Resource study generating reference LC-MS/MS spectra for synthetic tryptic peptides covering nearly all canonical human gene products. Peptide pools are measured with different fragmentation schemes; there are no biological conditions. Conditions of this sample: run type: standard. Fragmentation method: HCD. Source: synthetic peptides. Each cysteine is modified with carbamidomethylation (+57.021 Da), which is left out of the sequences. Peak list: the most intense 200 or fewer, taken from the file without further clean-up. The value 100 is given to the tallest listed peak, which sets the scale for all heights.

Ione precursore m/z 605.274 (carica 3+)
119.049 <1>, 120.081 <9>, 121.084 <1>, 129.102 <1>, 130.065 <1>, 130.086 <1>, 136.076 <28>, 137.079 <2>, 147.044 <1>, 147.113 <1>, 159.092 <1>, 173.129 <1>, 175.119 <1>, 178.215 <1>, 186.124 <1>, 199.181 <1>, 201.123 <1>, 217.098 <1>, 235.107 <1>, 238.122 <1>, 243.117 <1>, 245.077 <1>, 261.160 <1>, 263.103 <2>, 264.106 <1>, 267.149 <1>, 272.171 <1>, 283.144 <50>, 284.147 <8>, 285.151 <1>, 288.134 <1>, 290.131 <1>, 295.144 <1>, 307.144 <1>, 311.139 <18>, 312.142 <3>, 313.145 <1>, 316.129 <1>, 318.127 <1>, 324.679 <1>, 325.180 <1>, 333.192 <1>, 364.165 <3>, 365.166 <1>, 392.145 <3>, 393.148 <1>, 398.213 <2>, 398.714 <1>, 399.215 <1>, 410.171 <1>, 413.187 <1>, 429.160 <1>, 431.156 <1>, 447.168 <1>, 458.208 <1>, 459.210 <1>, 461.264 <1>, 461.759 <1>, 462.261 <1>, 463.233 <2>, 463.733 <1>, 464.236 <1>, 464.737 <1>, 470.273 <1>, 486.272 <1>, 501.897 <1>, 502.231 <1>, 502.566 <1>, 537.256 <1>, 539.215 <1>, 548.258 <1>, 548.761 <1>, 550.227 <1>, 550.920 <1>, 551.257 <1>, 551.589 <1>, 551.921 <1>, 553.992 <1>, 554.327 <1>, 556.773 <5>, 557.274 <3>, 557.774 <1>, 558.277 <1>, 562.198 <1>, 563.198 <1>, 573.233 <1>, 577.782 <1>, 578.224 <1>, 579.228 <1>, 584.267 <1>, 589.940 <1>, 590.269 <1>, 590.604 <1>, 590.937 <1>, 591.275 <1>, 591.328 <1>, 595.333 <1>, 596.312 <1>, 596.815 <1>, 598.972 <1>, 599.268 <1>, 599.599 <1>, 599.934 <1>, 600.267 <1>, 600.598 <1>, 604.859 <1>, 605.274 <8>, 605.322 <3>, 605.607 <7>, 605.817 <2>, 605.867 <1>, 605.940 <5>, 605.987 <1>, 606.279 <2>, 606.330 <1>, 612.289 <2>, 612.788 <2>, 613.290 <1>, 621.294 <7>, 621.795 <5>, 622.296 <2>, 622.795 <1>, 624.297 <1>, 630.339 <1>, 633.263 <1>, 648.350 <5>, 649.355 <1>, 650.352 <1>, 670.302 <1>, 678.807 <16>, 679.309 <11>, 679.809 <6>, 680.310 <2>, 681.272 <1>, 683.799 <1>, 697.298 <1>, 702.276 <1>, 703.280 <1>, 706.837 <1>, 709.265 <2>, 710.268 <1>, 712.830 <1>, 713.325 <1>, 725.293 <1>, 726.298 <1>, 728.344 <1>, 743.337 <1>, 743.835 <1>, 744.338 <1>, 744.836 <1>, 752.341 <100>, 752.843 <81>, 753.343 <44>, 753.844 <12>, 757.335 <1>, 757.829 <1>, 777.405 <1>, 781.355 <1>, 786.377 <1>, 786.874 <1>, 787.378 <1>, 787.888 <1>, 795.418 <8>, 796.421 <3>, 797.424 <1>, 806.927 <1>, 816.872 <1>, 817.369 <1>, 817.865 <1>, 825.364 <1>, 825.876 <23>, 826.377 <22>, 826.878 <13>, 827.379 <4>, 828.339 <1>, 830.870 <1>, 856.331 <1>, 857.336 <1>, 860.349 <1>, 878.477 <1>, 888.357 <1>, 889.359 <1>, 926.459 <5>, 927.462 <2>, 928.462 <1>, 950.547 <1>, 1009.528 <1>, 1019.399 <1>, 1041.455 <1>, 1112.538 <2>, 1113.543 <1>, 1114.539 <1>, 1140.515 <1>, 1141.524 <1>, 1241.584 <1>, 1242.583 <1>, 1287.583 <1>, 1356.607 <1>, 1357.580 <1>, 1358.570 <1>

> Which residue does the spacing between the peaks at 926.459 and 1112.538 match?
Delta = 186.079; match: tryptophan (W) (residue mass 186.079).

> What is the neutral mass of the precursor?
Neutral mass: 1812.800 Da; formula: (m/z − 1.00728) × 3.

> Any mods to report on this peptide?
None.

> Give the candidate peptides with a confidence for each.
YFFDEWMFGKVGCK
Estimated probability: 99%

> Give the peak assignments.
752.34 is y12^2+, 752.84 is y12^2+ iso1, 283.14 is a2, 753.34 is y12^2+ iso2, 136.08 is immonium Y, 825.88 is y13^2+, 826.38 is y13^2+ iso1, 311.14 is b2, 678.81 is y11^2+, 826.88 is y13^2+ iso2, 753.84 is y12^2+ iso3, 679.31 is y11^2+ iso1, 120.08 is immonium F, 284.15 is a2 iso1, 795.42 is y7, 605.27 is p^3+, 605.61 is p^3+ iso1, 621.29 is y10^2+, 679.81 is y11^2+ iso2, 648.35 is y6, 605.94 is p^3+ iso2, 556.77 is y9^2+, 621.80 is y10^2+ iso1, 926.46 is y8, 827.38 is y13^2+ iso3, 312.14 is b2 iso1, 557.27 is y9^2+ iso1, 392.15 is FDE internal, 796.42 is y7 iso1, 364.17 is y3, 463.23 is y4, 606.28 is p^3+ iso3, 137.08 is immonium Y iso1, 263.10 is FD internal, 927.46 is y8 iso1, 612.29 is y10-18^2+, 622.30 is y10^2+ iso2, 398.21 is y7^2+, 1112.54 is y9, 680.31 is y11^2+ iso3, 612.79 is y10-18^2+ iso1, 578.22 is FDEW internal, 649.36 is y6 iso1, 743.84 is y12-17^2+, 159.09 is immonium W, 743.34 is y12-18^2+, 129.10 is y1-18, 599.60 is p-17^3+, 431.16 is DEW internal, 267.15 is FF-28 internal, 464.24 is MFGK internal, 550.92 is y13^3+, 501.90 is y12^3+, 1113.54 is y9 iso1, 599.93 is p-17^3+ iso1, 600.27 is p-17^3+ iso2, 147.11 is y1, 502.23 is y12^3+ iso1, 557.77 is y9^2+ iso2, 551.26 is y13^3+ iso1, 458.21 is b3, 591.33 is y5, 295.14 is FF internal, 285.15 is a2 iso2, 797.42 is y7 iso2, 410.17 is FFD internal, 539.22 is FFDE internal, 551.59 is y13^3+ iso2, 928.46 is y8 iso2, 393.15 is FDE internal iso1, 307.14 is y2, 398.71 is y7^2+ iso1, 121.08 is immonium F iso1, 744.34 is y12-17^2+ iso1, 324.68 is y6^2+, 235.11 is FD-28 internal, 613.29 is y10-18^2+ iso2, 562.20 is DEWM internal, 888.36 is b6, 579.23 is FDEW internal iso1, 316.13 is EW internal, 245.08 is DE internal, 1114.54 is y9 iso2, 622.80 is y10^2+ iso3, 702.28 is b5, 573.23 is b4, 599.27 is p-18^3+, 1241.58 is y10, 816.87 is y13-18^2+, 889.36 is b6 iso1, 1356.61 is y11, 318.13 is WM internal, 502.57 is y12^3+ iso2, 313.15 is b2 iso2, 459.21 is b3 iso1, 817.37 is y13-18^2+ iso1, 365.17 is y3 iso1, 600.60 is p-17^3+ iso3, 744.84 is y12-17^2+ iso2, 551.92 is y13^3+ iso3, 130.09 is y1-17, 290.13 is WM-28 internal, 264.11 is FD internal iso1, 548.26 is y9-17^2+, 1242.58 is y10 iso1, 447.17 is EWM internal, 703.28 is b5 iso1, 558.28 is y9^2+ iso3, 1019.40 is b7, 186.12 is GK internal, 399.22 is y7^2+ iso2, 817.87 is y13-18^2+ iso2, 325.18 is y6^2+ iso1, 563.20 is DEWM internal iso1, 288.13 is EW-28 internal, 429.16 is EWM-18 internal, 548.76 is y9-17^2+ iso1, 333.19 is FGK internal